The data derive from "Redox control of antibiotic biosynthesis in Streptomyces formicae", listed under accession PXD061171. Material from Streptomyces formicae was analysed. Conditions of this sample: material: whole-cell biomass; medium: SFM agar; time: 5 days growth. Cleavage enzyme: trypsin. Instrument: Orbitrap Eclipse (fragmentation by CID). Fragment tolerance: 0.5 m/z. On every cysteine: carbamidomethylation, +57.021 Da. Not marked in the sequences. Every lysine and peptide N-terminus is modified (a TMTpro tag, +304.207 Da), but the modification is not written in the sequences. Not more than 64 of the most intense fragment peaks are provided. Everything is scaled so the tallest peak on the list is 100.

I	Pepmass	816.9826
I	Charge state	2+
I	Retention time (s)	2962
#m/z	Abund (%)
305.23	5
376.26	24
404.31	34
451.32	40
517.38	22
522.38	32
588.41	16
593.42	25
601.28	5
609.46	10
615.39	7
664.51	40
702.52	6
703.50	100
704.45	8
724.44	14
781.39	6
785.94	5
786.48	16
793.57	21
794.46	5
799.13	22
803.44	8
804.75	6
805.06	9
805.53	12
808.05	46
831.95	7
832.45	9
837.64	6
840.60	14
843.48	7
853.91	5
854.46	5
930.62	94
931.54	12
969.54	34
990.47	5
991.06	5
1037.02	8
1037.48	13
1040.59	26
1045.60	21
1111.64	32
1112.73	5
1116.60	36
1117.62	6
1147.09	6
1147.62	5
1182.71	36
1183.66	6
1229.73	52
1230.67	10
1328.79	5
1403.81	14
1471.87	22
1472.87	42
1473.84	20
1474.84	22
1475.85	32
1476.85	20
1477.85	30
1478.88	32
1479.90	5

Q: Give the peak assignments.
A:
mz,ion
703.50,b(4)
930.62,y(6)
1229.73,y(9)
808.05,parent-H2O²⁺
664.51,y(4)
451.32,y(1)
1182.71,b(9)
1116.60,y(8)
404.31,b(1)
969.54,b(6)
1111.64,b(8)
522.38,y(2)
1040.59,b(7)
593.42,y(3)
376.26,a(1)
517.38,b(2)
1045.60,y(7)
793.57,y(5)
588.41,b(3)
840.60,b(5)
931.54,y(6) 13C
1230.67,y(9) 13C
704.45,b(4) 13C
615.39,y(9)²⁺
1183.66,b(9) 13C
1117.62,y(8) 13C
794.46,y(5) 13C
1112.73,b(8) 13C

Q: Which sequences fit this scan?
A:
- VIADHEAAAK: firm

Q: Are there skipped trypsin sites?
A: None were missed.

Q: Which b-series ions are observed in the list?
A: b1, b2, b3, b4, b5, b6, b7, b8 and b9.